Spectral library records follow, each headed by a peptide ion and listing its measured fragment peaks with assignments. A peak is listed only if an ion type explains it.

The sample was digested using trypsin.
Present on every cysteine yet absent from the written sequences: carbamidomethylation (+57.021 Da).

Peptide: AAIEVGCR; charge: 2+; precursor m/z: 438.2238
72.081 3 immonium V
84.044 3 immonium E-H2O
86.096 100 immonium L/I
102.055 1 immonium E
115.087 17 a_2
133.043 1 immonium C(cam)
143.081 13 b_2
157.134 7 internal AI-CO
158.092 1 y_1-NH3
175.119 7 y_1
185.128 3 internal AI
215.139 11 internal IE-CO
218.059 1 internal GC
243.134 11 internal IE
256.166 6 b_3
318.125 1 y_2-NH3
357.213 1 a_4
375.144 4 y_3-NH3
385.208 2 b_4
392.171 19 y_3
474.213 1 y_4-NH3
491.239 30 y_4
602.273 5 y_5-H2O
620.282 26 y_5
733.365 6 y_6
Posterior probability: 0.99

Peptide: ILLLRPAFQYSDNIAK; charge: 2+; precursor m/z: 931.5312
129.102 65 y_1-H2O
130.086 32 y_1-NH3
136.076 30 immonium Y
147.113 74 y_1
199.181 53 a_2
200.139 32 y_2-H2O
218.150 100 y_2
227.175 69 b_2
228.134 6 internal NI
230.077 4 internal DN
317.110 14 internal SDN
331.234 18 y_3
340.258 29 b_3
366.129 5 internal YSD
445.275 43 y_4
480.172 17 internal YSDN
560.308 5 y_5
609.446 62 b_5
647.336 16 y_6
777.531 6 b_7
924.593 30 b_8
1052.660 47 b_9
1215.715 27 b_10
1253.626 22 y_11
1302.754 15 b_11
1417.783 72 b_12
1531.819 54 b_13
1532.824 62 b_13 isotope
1644.908 24 b_14
1645.908 32 b_14 isotope
1715.946 17 b_15
1716.951 24 b_15 isotope
Posterior probability: 0.99

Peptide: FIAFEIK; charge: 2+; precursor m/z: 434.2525
84.045 1 immonium E-H2O
84.081 5 immonium K-NH3
86.096 69 immonium L/I
120.081 100 immonium F
129.102 9 y_1-H2O
130.086 4 y_1-NH3
147.113 13 y_1
185.129 1 internal IA
191.118 11 internal AF-CO
219.112 17 internal AF
233.164 56 a_2
242.186 1 y_2-H2O
260.196 21 y_2
261.159 6 b_2
277.118 4 internal FE
348.155 22 internal AFE
371.227 6 y_3-H2O
389.240 3 y_3
461.238 3 internal IAFE
536.313 4 y_4
607.344 23 y_5
720.423 3 y_6
Posterior probability: 0.99